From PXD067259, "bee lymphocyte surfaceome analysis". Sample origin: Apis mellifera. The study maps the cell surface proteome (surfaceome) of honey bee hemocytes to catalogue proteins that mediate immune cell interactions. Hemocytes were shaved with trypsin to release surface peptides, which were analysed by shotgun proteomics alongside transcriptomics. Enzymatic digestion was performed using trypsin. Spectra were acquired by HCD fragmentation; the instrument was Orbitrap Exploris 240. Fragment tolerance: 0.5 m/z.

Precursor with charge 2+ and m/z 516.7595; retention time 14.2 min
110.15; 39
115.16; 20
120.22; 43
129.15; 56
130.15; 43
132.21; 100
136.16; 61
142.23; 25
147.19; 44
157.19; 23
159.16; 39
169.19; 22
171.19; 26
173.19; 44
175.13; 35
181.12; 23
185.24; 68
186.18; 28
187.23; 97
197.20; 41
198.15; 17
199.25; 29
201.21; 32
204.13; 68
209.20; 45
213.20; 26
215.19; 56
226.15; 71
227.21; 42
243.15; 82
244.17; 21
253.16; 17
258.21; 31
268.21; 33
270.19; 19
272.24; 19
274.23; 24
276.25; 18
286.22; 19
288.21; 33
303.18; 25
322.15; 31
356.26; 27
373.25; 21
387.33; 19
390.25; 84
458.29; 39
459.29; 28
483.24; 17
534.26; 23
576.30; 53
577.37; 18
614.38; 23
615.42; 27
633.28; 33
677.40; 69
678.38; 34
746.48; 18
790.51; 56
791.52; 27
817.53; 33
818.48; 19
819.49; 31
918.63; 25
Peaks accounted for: 390.25 y3+, 243.15 b2+, 226.15 b2-NH3+, 677.40 y6+, 204.13 y2+, 790.51 y7+, 215.19 a2+, 129.15 y1-H2O+, 576.30 y5+, 147.19 y1+, 159.16 imm W, 678.38 y6+ 13C, 356.26 b3+, 791.52 y7+ 13C, 918.63 y8+, 373.25 y3-NH3+, 577.37 y5+ 13C
Rank 1: NQLTGEWGK
Confidence in the match: 0.99
Chemical formula: C45H69N13O15
Error: +0.8 ppm
Share of listed intensity explained: 35%
Bonds covered: 7 of 8
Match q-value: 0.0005
Protein match: Aconitate hydratase, mitochondrial (408446, A0A7M7R2P2)
Location: 640-648
Protein's organism: Apis mellifera
Observed mass: 1031.504 Da